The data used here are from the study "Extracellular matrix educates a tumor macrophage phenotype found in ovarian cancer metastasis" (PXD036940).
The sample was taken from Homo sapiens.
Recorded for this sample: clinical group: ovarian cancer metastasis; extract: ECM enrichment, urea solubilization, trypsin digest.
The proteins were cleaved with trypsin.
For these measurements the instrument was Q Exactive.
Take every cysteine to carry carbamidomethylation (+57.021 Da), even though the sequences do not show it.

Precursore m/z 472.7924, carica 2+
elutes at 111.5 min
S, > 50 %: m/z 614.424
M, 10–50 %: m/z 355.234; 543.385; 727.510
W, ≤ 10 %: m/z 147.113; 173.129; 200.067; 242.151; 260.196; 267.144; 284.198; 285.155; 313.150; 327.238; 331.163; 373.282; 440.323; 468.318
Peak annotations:
y(6)	614.424
y(5)	543.385
y(7)	727.510
IAGL internal	355.234
GLL internal	284.198
IAG internal	242.151
y(2)	260.196
b(3)-H2O	313.150
y(3)	373.282
b(2)-H2O	200.067
b(3)	331.163
y(1)	147.113
Proposed sequence: [Carbamyl]-SSIAGLLLK
Estimated confidence: very likely, 85%
Precursor error: +0.0 ppm
Explained intensity: 93%
Backbone bonds with an ion: 6 of 8
Taxon: Homo sapiens